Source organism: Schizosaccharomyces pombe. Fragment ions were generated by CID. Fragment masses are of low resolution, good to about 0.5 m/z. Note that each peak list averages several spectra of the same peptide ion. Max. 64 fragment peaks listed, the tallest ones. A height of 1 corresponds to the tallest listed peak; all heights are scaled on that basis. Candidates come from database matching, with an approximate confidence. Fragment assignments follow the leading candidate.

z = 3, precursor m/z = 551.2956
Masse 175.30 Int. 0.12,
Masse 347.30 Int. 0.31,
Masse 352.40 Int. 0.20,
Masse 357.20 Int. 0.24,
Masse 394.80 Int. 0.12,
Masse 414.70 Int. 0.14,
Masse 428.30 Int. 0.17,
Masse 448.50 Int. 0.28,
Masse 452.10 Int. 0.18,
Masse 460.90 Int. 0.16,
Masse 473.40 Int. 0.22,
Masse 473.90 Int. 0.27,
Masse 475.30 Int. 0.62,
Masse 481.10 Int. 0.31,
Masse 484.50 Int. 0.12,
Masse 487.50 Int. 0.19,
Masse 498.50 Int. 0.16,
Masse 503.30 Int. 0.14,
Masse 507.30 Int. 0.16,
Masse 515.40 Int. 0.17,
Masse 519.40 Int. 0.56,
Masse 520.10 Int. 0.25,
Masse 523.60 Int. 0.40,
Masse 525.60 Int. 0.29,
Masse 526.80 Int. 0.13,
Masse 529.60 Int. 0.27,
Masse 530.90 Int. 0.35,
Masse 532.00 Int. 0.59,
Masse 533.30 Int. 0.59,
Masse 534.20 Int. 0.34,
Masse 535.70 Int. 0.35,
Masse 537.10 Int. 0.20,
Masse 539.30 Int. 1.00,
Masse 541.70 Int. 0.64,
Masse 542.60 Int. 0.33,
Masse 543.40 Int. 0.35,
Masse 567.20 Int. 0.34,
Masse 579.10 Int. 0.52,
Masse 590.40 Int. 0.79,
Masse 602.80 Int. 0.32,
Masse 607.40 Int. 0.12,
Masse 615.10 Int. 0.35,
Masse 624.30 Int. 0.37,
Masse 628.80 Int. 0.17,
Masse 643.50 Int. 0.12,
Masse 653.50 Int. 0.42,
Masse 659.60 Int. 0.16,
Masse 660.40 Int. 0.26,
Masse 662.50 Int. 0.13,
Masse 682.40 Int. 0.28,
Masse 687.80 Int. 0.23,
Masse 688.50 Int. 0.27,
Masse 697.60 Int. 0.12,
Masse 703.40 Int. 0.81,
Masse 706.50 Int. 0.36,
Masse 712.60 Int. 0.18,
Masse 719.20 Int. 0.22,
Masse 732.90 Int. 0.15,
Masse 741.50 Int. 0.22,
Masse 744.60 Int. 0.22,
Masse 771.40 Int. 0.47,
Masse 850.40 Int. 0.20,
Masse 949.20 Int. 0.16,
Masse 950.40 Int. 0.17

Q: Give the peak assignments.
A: y_3 +SLK 347.30, y_5 +AT 519.40, y_6 +A 590.40, y_7 +I 703.40, y_7^2 352.40, y_10^2 +SGV 473.90, y_11^2 +V 523.60, b_5 607.40, b_6 +V 706.50, b_8 +SG 850.40, b_9^2 +V 475.30, b_10^2 +I 532.00, b_11^2 +A 567.20, b_12^2 +A 602.80, b_13^2 +T 653.50, b_15-H2O^2 744.60

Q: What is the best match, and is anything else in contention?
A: EC(cam)LFGVSGVIAATSLK (0.99)

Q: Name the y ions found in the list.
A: y3, y5, y6, y7, y10 and y11.